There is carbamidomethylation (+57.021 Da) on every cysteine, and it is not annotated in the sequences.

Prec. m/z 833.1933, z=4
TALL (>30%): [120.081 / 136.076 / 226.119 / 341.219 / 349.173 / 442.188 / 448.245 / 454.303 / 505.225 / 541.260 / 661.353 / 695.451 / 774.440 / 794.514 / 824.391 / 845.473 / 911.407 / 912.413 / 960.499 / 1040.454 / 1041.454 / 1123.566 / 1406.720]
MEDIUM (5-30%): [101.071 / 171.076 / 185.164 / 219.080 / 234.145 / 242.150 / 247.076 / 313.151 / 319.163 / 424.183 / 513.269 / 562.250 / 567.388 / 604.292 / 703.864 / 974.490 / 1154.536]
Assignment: IVQIIGAVVDVEFPQSEVPSVYDALNVVDSK
Conf.: 90%
Theoretical neutral mass: 3328.7442 Da
Error: -0.0 ppm
Intensity explained: 70%
Bond coverage: 14 of 30
Protein: ATP synthase subunit beta (atpD, Q9KNH5)
Protein's organism: Vibrio cholerae
Order not fixed by the main ion series: I1-Q3, G6-A7, V9-V18, P19-V21, N26-V27, S30-K31
Fragment annotation: {"immonium Q": 101.071, "immonium F": 120.081, "immonium Y": 136.076, "a2": 185.164, "int(PQ)": 226.119, "y2": 234.145, "int(QI)": 242.150, "int(PQS)": 313.151, "b3": 341.219, "y3": 349.173, "y4": 448.245, "b4": 454.303, "int(PQSEV)": 541.260, "int(PSVYD)": 562.250, "b5": 567.388, "y6": 661.353, "b7": 695.451, "y13(2+)": 703.864, "y7": 774.440, "b8": 794.514, "y8": 845.473, "y9": 960.499, "y10": 1123.566, "y13": 1406.720}
Likely also present: DMFDNVNVFMQIESGYVGEDGK (3+, m/z 832.04): b2 247.076, y3 319.163, y5 505.225, y6 604.292, y9 911.407, y10 1040.454

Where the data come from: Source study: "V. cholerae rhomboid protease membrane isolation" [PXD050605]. Origin (species): Vibrio cholerae O1 biovar El Tor str. N16961. Recorded for this sample: strain: N16961; material: membrane fraction; fraction: gel band 10. Proteolytic enzyme: trypsin. Mass spectrometer: Orbitrap Fusion Lumos.